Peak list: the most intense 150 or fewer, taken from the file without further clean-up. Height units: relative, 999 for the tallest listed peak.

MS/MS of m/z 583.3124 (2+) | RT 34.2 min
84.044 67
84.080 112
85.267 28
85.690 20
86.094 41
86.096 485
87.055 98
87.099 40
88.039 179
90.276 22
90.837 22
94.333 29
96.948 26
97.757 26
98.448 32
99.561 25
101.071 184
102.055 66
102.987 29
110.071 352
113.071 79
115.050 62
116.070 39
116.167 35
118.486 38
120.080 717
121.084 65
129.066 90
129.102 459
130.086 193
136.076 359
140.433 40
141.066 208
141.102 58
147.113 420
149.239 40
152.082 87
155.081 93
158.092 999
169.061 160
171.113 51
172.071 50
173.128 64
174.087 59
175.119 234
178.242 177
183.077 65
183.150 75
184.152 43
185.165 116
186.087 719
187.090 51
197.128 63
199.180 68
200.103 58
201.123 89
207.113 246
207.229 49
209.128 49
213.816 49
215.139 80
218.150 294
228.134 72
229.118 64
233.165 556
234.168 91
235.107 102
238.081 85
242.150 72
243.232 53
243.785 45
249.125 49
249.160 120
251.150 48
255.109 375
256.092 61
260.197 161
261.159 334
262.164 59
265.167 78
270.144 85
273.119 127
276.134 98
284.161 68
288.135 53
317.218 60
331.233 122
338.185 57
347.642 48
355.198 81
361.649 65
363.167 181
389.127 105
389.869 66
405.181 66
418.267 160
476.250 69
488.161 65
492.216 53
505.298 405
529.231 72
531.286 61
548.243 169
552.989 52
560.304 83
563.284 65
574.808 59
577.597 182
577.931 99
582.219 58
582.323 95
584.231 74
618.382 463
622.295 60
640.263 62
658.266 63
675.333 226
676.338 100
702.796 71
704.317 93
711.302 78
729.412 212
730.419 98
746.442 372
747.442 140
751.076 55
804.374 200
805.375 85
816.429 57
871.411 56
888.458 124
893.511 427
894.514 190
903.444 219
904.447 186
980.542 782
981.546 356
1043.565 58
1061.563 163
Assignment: NASFQISSIAK
Assignment confidence: almost certain
Mods: none | Calculated monoisotopic mass: 1164.6139 Da | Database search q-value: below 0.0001 | From protein: DNA topoisomerase 1 (topA, A0A2D3L6X6) | Organism: Prevotella intermedia | Measured neutral mass: 1164.610 Da
What each peak is: 84.044: Imm-Q-NH3, 84.080: Imm-K-NH3, 86.096: Imm-L/I, 87.055: a1, 87.099: Imm-L/I iso1, 101.071: Imm-Q, 120.080: Imm-F, 121.084: Imm-F iso1, 129.102: y1-H2O, 130.086: y1-NH3, 147.113: y1, 158.092: a2, 169.061: b2-NH3, 186.087: b2, 187.090: b2 iso1, 201.123: y2-NH3, 207.113: int(SF-CO), 218.150: y2, 235.107: int(SF), 242.150: int(QI), 255.109: b3-H2O, 256.092: b3-NH3, 273.119: b3, 276.134: int(FQ), 331.233: y3, 363.167: int(SFQ), 418.267: y4, 476.250: int(SFQI), 505.298: y5, 548.243: b5, 618.382: y6, 729.412: y7-NH3, 730.419: y7-NH3 iso1, 746.442: y7, 747.442: y7 iso1, 893.511: y8, 894.514: y8 iso1, 980.542: y9, 981.546: y9 iso1

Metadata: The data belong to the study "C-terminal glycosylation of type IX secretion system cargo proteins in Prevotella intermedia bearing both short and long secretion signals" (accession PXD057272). The sample is from Prevotella intermedia ATCC 25611 = DSM 20706. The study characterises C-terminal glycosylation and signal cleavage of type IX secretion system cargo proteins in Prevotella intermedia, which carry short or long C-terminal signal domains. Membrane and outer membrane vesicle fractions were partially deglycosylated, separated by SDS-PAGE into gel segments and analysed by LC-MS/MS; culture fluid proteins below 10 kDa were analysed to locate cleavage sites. The sample: strain: ATCC 25611; medium: brain-heart infusion and tryptic soy broth with hemin, vitamin K and cysteine; time: 24 h growth. Protein cleavage by trypsin. Instrument of acquisition: Orbitrap Fusion Lumos.